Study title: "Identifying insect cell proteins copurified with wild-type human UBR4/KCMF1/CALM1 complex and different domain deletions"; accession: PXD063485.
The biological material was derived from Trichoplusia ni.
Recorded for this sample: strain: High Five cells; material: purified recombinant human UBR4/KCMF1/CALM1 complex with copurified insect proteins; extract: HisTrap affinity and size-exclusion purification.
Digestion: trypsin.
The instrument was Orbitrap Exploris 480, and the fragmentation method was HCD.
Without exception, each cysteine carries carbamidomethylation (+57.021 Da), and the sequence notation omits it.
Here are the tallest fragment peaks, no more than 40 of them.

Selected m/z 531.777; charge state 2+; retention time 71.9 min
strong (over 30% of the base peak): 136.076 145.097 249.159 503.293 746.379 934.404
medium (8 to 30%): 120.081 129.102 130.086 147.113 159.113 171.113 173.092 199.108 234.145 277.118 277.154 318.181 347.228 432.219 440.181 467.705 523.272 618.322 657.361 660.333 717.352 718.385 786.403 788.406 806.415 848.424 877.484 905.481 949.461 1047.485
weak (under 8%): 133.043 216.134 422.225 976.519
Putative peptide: LYEFYISK (almost certain)
Mods: none | Elemental formula: C53H75N9O14 | Calculated mass: 1061.5433 Da | Intensity explained: 37% | Bond coverage: 6 of 7 | From protein: Zinc finger MYM-type protein 3 isoform X1 (LOC113499467, A0A7E5W553) | Measured neutral mass: 1061.539 Da | Residues whose order the peaks leave open: F4-Y5
Identified fragments:
147.11	y(1)
234.15	y(2)
347.23	y(3)
657.36	y(5)
786.40	y(6)
949.46	y(7)
277.15	b(2)
129.10	y(1)-H2O
130.09	y(1)-NH3
216.13	y(2)-H2O
249.16	a(2)
440.18	int YEF
120.08	Imm-F
136.08	Imm-Y